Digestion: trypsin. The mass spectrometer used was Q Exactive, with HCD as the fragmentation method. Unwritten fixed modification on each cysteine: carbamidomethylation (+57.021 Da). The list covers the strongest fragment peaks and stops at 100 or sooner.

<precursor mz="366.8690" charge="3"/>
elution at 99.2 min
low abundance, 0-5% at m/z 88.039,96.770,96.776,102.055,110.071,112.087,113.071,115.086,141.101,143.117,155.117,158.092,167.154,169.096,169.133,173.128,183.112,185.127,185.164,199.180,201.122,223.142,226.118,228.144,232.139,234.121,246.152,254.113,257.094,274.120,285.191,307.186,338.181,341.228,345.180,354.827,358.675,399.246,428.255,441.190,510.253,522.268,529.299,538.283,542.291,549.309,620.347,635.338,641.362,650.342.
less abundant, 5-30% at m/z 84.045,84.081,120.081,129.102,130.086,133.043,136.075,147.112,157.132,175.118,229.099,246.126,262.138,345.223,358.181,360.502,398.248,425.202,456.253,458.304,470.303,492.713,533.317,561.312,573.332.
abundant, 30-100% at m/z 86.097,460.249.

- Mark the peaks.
  y1 +K 147.11, y2 +D 262.14, y3 +Y 425.20, y4 +I 538.28, b2 +RA 228.14, b3 +L 341.23, b4 +G 398.25, b5 +Y 561.31, y1-18 129.10, y1-17 130.09, a5 533.32, immonium K-17 84.08, immonium L/I 86.10, immonium D 88.04, immonium R-17 112.09, immonium Y 136.08

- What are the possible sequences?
  RALGYIYDK
How sure: confident, 99%
Next best: nothing close
Probable co-eluting peptide: GLKENVIIGR [z=3] - y1 175.12, y2 232.14, y3 345.22, y4 458.30, b5 542.29, b6 641.36